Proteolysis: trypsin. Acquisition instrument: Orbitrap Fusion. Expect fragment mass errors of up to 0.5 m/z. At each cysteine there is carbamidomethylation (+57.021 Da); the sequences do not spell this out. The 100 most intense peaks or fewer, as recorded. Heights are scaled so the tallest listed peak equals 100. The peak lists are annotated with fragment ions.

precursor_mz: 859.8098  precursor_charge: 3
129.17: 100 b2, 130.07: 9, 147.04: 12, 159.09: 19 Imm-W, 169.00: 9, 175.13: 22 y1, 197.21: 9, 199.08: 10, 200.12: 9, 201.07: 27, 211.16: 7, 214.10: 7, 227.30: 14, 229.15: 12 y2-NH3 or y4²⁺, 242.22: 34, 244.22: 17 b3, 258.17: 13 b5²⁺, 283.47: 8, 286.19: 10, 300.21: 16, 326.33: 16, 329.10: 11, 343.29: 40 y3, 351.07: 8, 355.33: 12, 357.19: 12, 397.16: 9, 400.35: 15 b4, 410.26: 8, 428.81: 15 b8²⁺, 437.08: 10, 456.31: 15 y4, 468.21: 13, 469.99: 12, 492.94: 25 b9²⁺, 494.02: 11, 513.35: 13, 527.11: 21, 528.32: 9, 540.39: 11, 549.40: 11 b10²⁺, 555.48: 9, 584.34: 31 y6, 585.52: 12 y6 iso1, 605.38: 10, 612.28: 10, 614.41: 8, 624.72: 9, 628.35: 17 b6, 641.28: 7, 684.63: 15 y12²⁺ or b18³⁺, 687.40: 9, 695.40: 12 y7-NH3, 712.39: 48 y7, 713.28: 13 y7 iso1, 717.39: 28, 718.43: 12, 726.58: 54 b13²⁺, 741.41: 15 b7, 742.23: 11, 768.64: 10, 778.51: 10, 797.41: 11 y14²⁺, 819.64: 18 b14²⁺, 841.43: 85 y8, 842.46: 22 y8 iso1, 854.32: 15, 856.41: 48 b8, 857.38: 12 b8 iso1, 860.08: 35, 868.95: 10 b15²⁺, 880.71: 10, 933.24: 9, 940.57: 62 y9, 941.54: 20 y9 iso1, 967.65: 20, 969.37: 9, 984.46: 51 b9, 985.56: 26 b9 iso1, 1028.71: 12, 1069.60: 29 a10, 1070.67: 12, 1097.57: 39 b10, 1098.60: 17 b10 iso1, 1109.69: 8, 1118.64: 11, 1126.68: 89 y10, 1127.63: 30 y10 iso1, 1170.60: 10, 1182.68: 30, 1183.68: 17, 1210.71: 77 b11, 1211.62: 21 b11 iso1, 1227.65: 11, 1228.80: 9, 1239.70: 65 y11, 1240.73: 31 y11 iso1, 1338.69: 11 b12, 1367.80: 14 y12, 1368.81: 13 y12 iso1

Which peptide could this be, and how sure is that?
GADRDLLDQLLKLWVEQGALPAR
Chance of being right: 0.99

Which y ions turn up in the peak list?
y1, y3, y4, y6, y7, y8, y9, y10, y11, y12 and y14.

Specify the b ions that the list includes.
b2, b3, b4, b5, b6, b7, b8, b9, b10, b11, b12, b13, b14 and b15.

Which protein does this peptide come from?
Clavaldehyde dehydrogenase (MSMEG_4742, A0R1G3), residues 191 to 213 (other genes whose proteins hold it: 1).